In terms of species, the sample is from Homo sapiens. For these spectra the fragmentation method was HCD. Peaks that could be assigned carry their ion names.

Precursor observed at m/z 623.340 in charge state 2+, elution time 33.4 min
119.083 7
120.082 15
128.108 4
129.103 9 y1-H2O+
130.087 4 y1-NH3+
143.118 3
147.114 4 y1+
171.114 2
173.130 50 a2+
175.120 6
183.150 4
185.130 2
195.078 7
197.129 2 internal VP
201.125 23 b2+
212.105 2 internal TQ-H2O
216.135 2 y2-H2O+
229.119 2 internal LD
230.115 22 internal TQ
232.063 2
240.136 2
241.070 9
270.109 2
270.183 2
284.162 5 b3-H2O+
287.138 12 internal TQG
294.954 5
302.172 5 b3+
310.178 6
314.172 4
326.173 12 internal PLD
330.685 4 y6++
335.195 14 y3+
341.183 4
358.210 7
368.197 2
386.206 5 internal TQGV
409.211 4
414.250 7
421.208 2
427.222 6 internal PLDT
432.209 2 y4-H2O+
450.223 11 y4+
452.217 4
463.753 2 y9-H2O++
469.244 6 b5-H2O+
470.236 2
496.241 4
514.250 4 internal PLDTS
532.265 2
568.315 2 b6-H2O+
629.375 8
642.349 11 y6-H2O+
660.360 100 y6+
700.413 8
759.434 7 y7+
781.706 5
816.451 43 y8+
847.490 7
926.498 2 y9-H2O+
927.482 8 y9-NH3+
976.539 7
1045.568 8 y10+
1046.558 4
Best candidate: SITQGVPLDTSK
Posterior probability: 0.99
Formula: C53H92N14O20 | Calculated monoisotopic mass: 1244.6612 Da | Cleavages seen: 8 of 11 | Protein's organism: Homo sapiens | Observed mass: 1244.665 Da | Residues the ladder does not order: S1-I2, P7-L8, T10-S11